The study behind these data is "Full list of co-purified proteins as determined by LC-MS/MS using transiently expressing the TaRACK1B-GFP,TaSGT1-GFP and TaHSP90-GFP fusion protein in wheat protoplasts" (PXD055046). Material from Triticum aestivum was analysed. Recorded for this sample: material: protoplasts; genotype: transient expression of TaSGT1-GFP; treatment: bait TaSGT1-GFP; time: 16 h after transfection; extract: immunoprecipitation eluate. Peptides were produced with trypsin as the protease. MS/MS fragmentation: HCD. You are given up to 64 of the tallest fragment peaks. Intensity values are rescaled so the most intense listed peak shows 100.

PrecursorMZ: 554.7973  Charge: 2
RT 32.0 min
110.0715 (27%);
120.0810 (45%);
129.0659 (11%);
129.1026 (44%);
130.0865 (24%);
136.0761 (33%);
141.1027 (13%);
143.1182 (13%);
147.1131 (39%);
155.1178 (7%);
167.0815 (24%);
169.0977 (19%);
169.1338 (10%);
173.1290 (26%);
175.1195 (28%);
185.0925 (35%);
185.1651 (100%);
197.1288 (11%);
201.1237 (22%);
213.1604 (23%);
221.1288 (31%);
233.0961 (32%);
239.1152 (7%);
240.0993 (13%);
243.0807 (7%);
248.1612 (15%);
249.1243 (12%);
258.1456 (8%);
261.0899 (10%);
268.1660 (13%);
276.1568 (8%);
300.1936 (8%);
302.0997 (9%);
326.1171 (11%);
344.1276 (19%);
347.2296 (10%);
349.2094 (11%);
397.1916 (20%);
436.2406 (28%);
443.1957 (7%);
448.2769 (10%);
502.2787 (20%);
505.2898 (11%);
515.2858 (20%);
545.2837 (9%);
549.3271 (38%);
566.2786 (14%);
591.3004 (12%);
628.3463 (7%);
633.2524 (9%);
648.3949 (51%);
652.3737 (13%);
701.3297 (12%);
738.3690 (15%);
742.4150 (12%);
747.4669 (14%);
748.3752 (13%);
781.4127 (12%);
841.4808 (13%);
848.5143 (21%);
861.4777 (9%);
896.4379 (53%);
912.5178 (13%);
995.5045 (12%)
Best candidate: EMTVVLSTTK - 99%
Mods: none; Chemical formula: C47H85N11O17S; Theoretical neutral mass: 1107.5846 Da; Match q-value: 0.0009; Neutral mass: 1107.580 Da
Peak annotations: 147.1131 -> y1+ | 248.1612 -> y2+ | 349.2094 -> y3+ | 436.2406 -> y4+ | 549.3271 -> y5+ | 648.3949 -> y6+ | 747.4669 -> y7+ | 848.5143 -> y8+ | 261.0899 -> b2+ | 129.1026 -> y1-H2O+ | 130.0865 -> y1-NH3+ | 243.0807 -> b2-H2O+ | 344.1276 -> b3-H2O+ | 443.1957 -> b4-H2O+ | 233.0961 -> a2+ | 300.1936 -> TVV internal